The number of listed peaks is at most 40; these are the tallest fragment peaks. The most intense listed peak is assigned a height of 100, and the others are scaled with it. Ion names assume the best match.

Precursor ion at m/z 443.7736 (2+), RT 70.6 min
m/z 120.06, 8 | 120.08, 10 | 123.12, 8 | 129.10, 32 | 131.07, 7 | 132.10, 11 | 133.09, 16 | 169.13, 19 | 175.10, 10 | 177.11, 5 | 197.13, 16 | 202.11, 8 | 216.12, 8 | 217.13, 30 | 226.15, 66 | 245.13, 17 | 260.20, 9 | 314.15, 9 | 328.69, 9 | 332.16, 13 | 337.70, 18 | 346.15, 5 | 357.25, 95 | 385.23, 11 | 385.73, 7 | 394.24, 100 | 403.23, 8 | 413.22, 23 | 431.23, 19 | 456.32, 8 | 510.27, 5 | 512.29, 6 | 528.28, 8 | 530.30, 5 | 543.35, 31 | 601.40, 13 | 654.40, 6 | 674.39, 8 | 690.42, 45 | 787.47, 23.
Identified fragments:
mz,ion
132.10,y1
260.20,y2
357.25,y3
456.32,y4
543.35,y5
690.42,y6
787.47,y7
394.24,y7^2
197.13,b2
431.23,b4
530.30,b5
385.23,y7-H2O^2
385.73,y7-NH3^2
413.22,b4-H2O
512.29,b5-H2O
169.13,a2
403.23,a4
217.13,int PF-CO
226.15,int PK
245.13,int PF
314.15,int PFS-H2O
332.16,int PFS
528.28,int PFSVP
120.08,imm. F
Best candidate: VPFSVPKI (secure, 99%)
PTMs: none
Calculated mass: 885.5324 Da
Intensity explained: 78%
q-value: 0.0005
Source protein: Interferon-induced 35 kDa protein (IFI35, P80217)
Observed mass: 885.533 Da
Order not fixed by the main ion series: none

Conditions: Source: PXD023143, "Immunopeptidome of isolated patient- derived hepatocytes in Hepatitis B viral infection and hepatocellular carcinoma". Organism(s): Homo sapiens. Recorded for this sample: extract: HLA-I bound peptides (immunoprecipitation). The peptides under study were measured in the absence of a protease digestion step. Precursors were fragmented using HCD; instrument: Orbitrap Fusion Lumos.